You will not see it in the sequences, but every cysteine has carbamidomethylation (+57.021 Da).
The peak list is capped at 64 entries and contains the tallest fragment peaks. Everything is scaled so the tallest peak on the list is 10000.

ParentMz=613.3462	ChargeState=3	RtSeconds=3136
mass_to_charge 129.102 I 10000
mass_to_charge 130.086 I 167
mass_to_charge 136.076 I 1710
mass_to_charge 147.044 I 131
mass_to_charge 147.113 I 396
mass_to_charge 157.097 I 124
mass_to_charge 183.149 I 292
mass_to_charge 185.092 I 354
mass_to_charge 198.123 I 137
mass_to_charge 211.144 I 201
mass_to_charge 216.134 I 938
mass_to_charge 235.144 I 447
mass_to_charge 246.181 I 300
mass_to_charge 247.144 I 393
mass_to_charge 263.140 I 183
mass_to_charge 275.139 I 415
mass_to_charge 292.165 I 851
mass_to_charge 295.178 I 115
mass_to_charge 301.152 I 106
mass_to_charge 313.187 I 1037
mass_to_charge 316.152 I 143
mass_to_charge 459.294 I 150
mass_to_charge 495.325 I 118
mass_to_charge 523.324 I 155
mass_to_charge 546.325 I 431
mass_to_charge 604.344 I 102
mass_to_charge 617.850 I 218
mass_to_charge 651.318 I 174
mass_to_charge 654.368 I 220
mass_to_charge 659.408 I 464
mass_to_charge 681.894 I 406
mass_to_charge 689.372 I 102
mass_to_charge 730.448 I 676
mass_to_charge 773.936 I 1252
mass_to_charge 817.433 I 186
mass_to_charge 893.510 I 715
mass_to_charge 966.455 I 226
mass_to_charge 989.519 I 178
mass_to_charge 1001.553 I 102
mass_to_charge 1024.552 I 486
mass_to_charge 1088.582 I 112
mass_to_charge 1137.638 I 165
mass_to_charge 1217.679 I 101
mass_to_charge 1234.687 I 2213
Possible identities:
1. YKPSKPIMYALSNVVK (prob. 99%)
Modified residues: none
Elemental formula: C86H140N20O22S
Monoisotopic mass: 1837.0172 Da
Share of listed intensity explained: 91%
Bond coverage: 12 of 15
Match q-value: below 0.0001
Annotated peaks:
mz,ion
129.10,y1-H2O+
1234.69,y11+
136.08,Imm-Y
773.94,y14++
313.19,internal-KPS
216.13,internal-SK
292.17,b2+
893.51,y8+
730.45,y7+
1024.55,y9+
659.41,y6+
546.33,y5+
275.14,b2-NH3+
681.89,y12++
147.11,y1+
185.09,internal-PS
246.18,y2+
183.15,internal-PI-CO
654.37,internal-PSKPIM
617.85,y11++
211.14,internal-PI
130.09,y1-NH3+
1137.64,y10+
523.32,internal-PSKPI
459.29,y4+
198.12,internal-SK-H2O
157.10,internal-PS-CO
295.18,internal-KPS-H2O
301.15,internal-SNV
604.34,b5+
689.37,internal-PIMYAL

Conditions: Taxon: Dicentrarchus labrax. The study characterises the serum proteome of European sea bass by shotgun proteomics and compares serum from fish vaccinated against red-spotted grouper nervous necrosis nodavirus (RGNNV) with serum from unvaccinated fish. Conditions of this sample: material: blood serum. Proteins were proteolysed with trypsin. The instrument used was Orbitrap Exploris 480.